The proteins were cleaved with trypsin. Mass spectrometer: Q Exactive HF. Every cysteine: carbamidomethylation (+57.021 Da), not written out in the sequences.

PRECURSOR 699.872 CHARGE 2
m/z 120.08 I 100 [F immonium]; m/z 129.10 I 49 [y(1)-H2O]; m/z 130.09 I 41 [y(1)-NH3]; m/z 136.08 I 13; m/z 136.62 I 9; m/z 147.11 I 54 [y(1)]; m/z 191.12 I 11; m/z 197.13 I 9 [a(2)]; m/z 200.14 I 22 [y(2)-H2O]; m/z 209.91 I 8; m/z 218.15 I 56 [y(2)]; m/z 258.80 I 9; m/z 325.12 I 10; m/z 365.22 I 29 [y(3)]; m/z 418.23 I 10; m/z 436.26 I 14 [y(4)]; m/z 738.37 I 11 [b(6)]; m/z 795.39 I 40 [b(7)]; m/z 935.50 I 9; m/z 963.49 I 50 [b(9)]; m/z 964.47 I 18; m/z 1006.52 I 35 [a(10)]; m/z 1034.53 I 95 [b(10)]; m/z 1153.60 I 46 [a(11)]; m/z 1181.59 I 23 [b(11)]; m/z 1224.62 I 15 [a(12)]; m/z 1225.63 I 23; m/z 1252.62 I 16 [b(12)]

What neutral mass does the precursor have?
(m/z − 1.00728) × 2 = 1397.729 Da.

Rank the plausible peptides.
(-17.03)-QIIDREGPAAFAK
Chance of being right: 99%

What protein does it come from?
Pyruvate carboxylase (KXV57_001557, A0A8H4IDC9), residues 559 to 571.

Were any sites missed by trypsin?
1; cleavage was missed after R5.

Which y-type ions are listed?
y1, y2, y3 and y4.

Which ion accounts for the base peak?
mz=120.08; ion=F immonium; description=the immonium ion of phenylalanine